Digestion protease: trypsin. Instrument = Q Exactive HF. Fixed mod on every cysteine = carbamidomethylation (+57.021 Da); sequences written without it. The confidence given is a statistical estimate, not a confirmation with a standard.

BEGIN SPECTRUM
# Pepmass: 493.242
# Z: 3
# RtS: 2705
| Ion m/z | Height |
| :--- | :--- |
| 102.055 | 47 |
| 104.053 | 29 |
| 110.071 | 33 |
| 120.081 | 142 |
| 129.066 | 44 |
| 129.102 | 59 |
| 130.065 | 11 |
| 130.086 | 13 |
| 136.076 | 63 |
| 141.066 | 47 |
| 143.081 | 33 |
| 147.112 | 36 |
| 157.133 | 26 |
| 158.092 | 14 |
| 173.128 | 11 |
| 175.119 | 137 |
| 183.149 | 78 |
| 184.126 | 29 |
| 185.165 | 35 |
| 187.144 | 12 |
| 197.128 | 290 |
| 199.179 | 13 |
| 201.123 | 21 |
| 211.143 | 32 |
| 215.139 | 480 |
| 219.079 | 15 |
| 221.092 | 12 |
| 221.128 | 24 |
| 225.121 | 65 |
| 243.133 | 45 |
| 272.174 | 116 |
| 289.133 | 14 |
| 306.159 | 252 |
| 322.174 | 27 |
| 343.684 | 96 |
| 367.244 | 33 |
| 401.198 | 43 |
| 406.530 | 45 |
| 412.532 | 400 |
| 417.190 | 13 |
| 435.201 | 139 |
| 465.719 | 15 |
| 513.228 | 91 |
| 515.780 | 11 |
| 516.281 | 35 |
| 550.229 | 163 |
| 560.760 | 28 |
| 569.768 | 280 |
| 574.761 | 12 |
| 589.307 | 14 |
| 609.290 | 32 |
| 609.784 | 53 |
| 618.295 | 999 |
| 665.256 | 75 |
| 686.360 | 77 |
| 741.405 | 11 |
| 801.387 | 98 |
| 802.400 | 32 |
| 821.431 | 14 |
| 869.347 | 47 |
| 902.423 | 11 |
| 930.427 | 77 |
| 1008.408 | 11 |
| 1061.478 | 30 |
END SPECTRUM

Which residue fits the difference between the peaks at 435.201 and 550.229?
The gap is 115.028, which matches aspartate (D), residue mass 115.027.

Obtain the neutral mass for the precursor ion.
1476.704 Da [(m/z − 1.00728) × 3].

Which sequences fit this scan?
1. ELPLRGFDDEMR (very strong, 99%)

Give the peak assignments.
102.055 is a(1); 104.053 is Imm-M; 120.081 is Imm-F; 158.092 is y(1)-NH3; 175.119 is y(1); 183.149 is int. LP-CO; 211.143 is int. LP; 215.139 is a(2); 225.121 is b(2)-H2O; 243.133 is b(2); 289.133 is y(2)-NH3; 306.159 is y(2); 322.174 is b(3)-H2O; 367.244 is int. PLR; 412.532 is y(10)+++; 417.190 is y(3)-H2O; 435.201 is y(3); 513.228 is y(8)++; 550.229 is y(4); 560.760 is y(9)-H2O++; 569.768 is y(9)++; 609.290 is y(10)-H2O++; 609.784 is y(10)-NH3++; 618.295 is y(10)++; 665.256 is y(5); 686.360 is int. PLRGFD; 869.347 is y(7)